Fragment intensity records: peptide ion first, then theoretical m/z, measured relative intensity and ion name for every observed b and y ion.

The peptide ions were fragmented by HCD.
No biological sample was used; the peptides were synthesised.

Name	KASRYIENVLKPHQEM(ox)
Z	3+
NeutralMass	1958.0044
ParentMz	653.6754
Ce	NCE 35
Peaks
[166.053,100] (y1)
[200.139,6] (b2)
[295.096,7] (y2)
[423.154,7] (y3)
[424.735,6] (b7(2+))
[481.756,29] (b8(2+))
[531.291,15] (b9(2+))
[560.213,9] (y4)
[657.266,46] (y5)
[785.361,17] (y6)
[848.462,14] (b7)
[898.445,16] (y7)
[962.505,25] (b8)
[1061.574,11] (b9)
[1174.658,18] (b10)

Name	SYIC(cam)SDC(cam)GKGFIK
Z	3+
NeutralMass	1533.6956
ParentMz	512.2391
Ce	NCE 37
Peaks
[147.113,100] (y1)
[251.103,58] (b2)
[260.197,23] (y2)
[364.187,4] (b3)
[405.221,11] (y7(2+))
[407.265,6] (y3)
[462.734,5] (y8(2+))
[464.287,27] (y4)
[506.250,26] (y9(2+))
[586.265,56] (y10(2+))
[592.382,7] (y5)
[642.807,8] (y11(2+))
[649.403,25] (y6)
[809.434,31] (y7)
[924.461,27] (y8)
[1011.493,49] (y9)
[1171.523,16] (y10)

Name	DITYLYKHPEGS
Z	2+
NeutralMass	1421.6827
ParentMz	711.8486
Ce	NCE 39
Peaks
[106.050,10] (y1)
[163.071,3] (y2)
[229.118,100] (b2)
[292.114,8] (y3)
[330.166,66] (b3)
[389.167,94] (y4)
[409.196,3] (y7(2+))
[465.738,2] (y8(2+))
[493.229,9] (b4)
[526.226,39] (y5)
[547.269,4] (y9(2+))
[606.313,4] (b5)
[654.321,17] (y6)
[769.377,4] (b6)
[817.384,25] (y7)
[930.468,20] (y8)
[1034.531,12] (b8)
[1093.531,5] (y9)
[1194.579,4] (y10)

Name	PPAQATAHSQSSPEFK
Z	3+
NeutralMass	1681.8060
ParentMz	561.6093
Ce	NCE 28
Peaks
[147.113,36] (y1)
[195.113,5] (b2)
[294.181,79] (y2)
[387.698,33] (b8(2+))
[394.208,3] (b4)
[431.214,29] (b9(2+))
[455.219,8] (y8(2+))
[495.244,20] (b10(2+))
[520.277,11] (y4)
[523.749,19] (y9(2+))
[538.760,15] (b11(2+))
[582.276,24] (b12(2+))
[607.309,7] (y5)
[637.330,29] (b7)
[645.310,6] (y12(2+))
[694.341,25] (y6)
[695.323,100] (b14(2+))
[709.339,14] (y13(2+))
[744.857,26] (y14(2+))
[768.857,15] (b15(2+))
[774.389,11] (b8)
[793.384,75] (y15(2+))
[822.399,14] (y7)
[909.431,36] (y8)
[1046.490,6] (y9)

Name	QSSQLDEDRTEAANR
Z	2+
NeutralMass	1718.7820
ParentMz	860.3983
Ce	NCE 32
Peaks
[175.119,58] (y1)
[216.098,26] (b2)
[289.162,4] (y2)
[303.130,14] (b3)
[360.199,7] (y3)
[409.217,42] (y7(2+))
[431.236,53] (y4)
[466.731,19] (y8(2+))
[531.252,100] (y9(2+))
[560.279,10] (y5)
[588.766,4] (y10(2+))
[659.299,4] (b6)
[661.326,19] (y6)
[752.853,7] (y13(2+))
[817.427,28] (y7)
[903.369,5] (b8)
[932.454,6] (y8)
[1059.470,4] (b9)
[1061.497,5] (y9)
[1160.518,14] (b10)
[1289.560,6] (b11)
[1289.608,6] (y11)
[1545.678,7] (b14)

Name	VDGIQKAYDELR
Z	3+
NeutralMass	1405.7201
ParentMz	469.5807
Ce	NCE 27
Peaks
[175.119,4] (y1)
[215.103,18] (b2)
[266.640,1] (y4(2+))
[272.124,6] (b3)
[288.203,13] (y2)
[348.172,1] (y5(2+))
[356.703,1] (b7(2+))
[385.208,1] (b4)
[417.246,10] (y3)
[447.738,5] (y7(2+))
[495.748,1] (b9(2+))
[511.767,11] (y8(2+))
[513.267,1] (b5)
[532.273,13] (y4)
[568.309,4] (y9(2+))
[596.820,77] (y10(2+))
[641.362,1] (b6)
[654.333,100] (y11(2+))
[695.336,15] (y5)
[712.399,2] (b7)
[766.373,23] (y6)
[894.468,11] (y7)
[990.489,1] (b9)
[1022.527,4] (y8)

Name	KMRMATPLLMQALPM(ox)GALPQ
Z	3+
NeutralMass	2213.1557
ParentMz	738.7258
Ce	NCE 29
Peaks
[147.076,14] (y1)
[244.129,100] (y2)
[357.213,4] (y3)
[416.244,1] (b3)
[465.257,1] (b8(2+))
[521.799,3] (b9(2+))
[587.319,2] (b10(2+))
[618.321,1] (b5)
[651.348,4] (b11(2+))
[686.867,9] (b12(2+))
[719.369,2] (b6)
[729.360,4] (y7)
[743.409,11] (b13(2+))
[865.453,1] (b15(2+))
[893.964,4] (b16(2+))
[929.482,13] (b17(2+))
[978.017,1] (y18(2+))
[986.024,11] (b18(2+))
[1042.590,2] (b9)
[1173.630,2] (b10)
[1301.689,1] (b11)
[1372.726,1] (b12)
[1485.810,10] (b13)

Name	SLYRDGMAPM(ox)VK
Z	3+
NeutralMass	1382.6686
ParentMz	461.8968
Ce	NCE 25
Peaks
[147.113,2] (y1)
[201.123,7] (b2)
[245.638,4] (y4(2+))
[246.181,1] (y2)
[260.648,1] (b4(2+))
[281.157,1] (y5(2+))
[318.161,1] (b5(2+))
[346.672,1] (b6(2+))
[346.677,1] (y6(2+))
[364.187,1] (b3)
[393.217,1] (y3)
[412.192,1] (b7(2+))
[447.711,1] (b8(2+))
[490.269,19] (y4)
[496.237,1] (b9(2+))
[510.752,3] (y9(2+))
[520.288,1] (b4)
[561.307,7] (y5)
[592.284,100] (y10(2+))
[635.315,1] (b5)
[648.826,6] (y11(2+))
[692.336,5] (b6)
[692.347,5] (y6)
[749.368,1] (y7)
[823.377,7] (b7)
[864.395,1] (y8)
[894.414,2] (b8)

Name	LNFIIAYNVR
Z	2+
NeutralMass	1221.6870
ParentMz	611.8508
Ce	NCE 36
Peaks
[175.119,34] (y1)
[228.134,85] (b2)
[375.203,27] (b3)
[551.294,9] (y4)
[622.331,20] (y5)
[735.415,100] (y6)
[848.499,16] (y7)
[995.567,11] (y8)

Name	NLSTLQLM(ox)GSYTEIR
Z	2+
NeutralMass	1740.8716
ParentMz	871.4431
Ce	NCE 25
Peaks
[175.119,21] (y1)
[228.134,77] (b2)
[288.203,28] (y2)
[315.166,12] (b3)
[417.246,15] (y3)
[518.293,30] (y4)
[529.298,20] (b5)
[607.298,16] (y10(2+))
[663.840,19] (y11(2+))
[681.357,21] (y5)
[757.880,13] (y13(2+))
[768.389,15] (y6)
[770.441,16] (b7)
[825.410,82] (y7)
[972.445,100] (y8)
[1085.530,85] (y9)
[1213.588,84] (y10)
[1326.672,44] (y11)
[1427.720,35] (y12)
[1514.752,33] (y13)